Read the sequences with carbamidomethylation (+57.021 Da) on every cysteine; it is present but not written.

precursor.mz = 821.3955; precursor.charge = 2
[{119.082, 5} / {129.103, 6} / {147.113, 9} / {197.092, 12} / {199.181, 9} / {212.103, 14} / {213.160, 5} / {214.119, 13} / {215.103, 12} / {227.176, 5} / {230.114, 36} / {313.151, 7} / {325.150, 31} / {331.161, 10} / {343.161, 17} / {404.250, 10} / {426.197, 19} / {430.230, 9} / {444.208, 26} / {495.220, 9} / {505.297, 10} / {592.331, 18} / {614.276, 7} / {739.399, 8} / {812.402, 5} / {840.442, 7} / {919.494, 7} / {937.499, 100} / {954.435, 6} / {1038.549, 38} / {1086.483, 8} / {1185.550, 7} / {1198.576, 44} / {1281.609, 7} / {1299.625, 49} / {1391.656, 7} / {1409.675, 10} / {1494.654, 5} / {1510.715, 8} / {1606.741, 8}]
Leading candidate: (ac)-ATQTCTPTFSTGSIK (0.99)
Calculated mass: 1640.7716 Da
Mass error: +3.0 ppm
Order not shown by the fragments: A1-T2, G12-I14
Assignments: 129.10 is y1-H2O; 147.11 is y1; 197.09 is b2-H2O; 212.10 is internal TQ-H2O; 215.10 is b2; 230.11 is internal TQ; 313.15 is internal TQT-H2O; 325.15 is b3-H2O; 331.16 is internal TQT; 343.16 is b3; 404.25 is y4; 426.20 is b4-H2O; 444.21 is b4; 505.30 is y5; 592.33 is y6; 739.40 is y7; 840.44 is y8; 919.49 is y9-H2O; 937.50 is y9; 1038.55 is y10; 1198.58 is y11; 1281.61 is y12-H2O; 1299.63 is y12; 1409.68 is y13-H2O; 1510.72 is y14-H2O

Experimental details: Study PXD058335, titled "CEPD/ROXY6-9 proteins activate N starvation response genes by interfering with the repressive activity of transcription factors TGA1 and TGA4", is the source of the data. The sample derives from Arabidopsis thaliana. Sample details: strain: Col-0; material: root; treatment: biotin 150 µM, 1 h; extract: streptavidin pull-down of biotinylated proteins. Proteolysis was carried out with trypsin. Data were collected on Q Exactive HF. Charge deconvolution was applied to those fragments whose charge was readable.